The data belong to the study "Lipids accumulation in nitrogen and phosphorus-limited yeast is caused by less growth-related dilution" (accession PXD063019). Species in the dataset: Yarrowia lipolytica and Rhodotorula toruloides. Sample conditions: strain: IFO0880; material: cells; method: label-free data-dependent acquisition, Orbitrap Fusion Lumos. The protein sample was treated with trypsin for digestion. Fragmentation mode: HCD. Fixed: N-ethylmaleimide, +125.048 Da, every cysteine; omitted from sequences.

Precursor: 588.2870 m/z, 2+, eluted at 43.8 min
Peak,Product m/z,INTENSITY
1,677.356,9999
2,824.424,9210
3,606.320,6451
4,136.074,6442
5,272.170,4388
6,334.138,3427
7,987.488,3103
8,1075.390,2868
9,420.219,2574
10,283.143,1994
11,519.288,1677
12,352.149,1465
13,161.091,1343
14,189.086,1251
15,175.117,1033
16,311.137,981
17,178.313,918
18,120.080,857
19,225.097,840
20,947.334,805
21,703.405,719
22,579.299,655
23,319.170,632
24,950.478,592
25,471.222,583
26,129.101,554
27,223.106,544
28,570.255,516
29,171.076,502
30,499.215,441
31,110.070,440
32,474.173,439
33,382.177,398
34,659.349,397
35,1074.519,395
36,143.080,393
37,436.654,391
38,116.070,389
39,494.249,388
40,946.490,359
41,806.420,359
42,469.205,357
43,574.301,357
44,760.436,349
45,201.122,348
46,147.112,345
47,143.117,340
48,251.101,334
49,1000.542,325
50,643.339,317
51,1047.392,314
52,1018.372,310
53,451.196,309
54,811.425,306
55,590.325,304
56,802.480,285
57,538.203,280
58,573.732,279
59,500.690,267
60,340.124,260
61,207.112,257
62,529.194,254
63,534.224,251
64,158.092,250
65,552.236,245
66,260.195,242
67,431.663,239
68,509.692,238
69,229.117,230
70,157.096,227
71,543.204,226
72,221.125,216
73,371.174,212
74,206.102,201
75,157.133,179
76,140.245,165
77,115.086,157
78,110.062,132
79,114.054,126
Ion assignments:
175.117	y1
319.170	y3
420.219	y4
519.288	y5
606.320	y6
677.356	y7
824.424	y8
987.488	y9
494.249	y9^2
1074.519	y10
189.086	b2
352.149	b3
499.215	b4
570.255	b5
158.092	y1-NH3
659.349	y7-H2O
806.420	y8-H2O
171.076	b2-H2O
334.138	b3-H2O
161.091	a2
471.222	a4
201.122	VT internal
223.106	SY-CO internal
251.101	SY internal
283.143	YF-CO internal
311.137	YF internal
382.177	YFA internal
469.205	SYFA internal
120.080	imm(F)
136.074	imm(Y)
What it could be: {"TSYFASVTSGR": 0.99}
Modifications: none
Theoretical neutral mass: 1174.5619 Da
Error: -2.0 ppm
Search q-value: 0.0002
Order taken from the database: S9-G10